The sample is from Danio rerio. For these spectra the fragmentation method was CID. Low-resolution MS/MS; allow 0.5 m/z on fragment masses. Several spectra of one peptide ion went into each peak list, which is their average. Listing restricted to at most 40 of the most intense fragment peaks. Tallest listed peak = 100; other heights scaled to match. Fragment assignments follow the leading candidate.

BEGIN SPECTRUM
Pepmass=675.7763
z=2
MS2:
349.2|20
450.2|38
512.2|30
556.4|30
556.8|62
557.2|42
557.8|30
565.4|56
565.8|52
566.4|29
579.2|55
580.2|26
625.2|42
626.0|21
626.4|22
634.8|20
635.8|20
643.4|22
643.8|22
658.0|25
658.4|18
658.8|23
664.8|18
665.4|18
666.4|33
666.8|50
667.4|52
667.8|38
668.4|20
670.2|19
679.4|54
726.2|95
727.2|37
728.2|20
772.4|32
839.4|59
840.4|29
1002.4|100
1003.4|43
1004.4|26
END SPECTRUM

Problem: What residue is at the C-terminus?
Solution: Arginine [R].

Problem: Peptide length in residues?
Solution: Its length is 10 residues.

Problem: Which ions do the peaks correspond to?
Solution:
450.2  y3
579.2  y4
726.2  y5
839.4  y6
1002.4  y7
565.8  y8²⁺
349.2  b3
512.2  b4
625.2  b5
772.4  b6
666.8  prec-H2O²⁺
580.2  y4 M+1
727.2  y5 M+1
840.4  y6 M+1
1003.4  y7 M+1

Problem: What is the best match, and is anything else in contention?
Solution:
1. GYQYIM(ox)EC(cam)DR: 0.99

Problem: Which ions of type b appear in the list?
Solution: b3, b4, b5 and b6.

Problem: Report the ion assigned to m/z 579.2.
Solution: m/z 579.2 represents y4, namely the last 4 residues (ECDR), charge 1+.

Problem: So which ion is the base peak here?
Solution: The m/z 1002.4 peak is y7, meaning the last 7 residues (YIMECDR), charge 1+.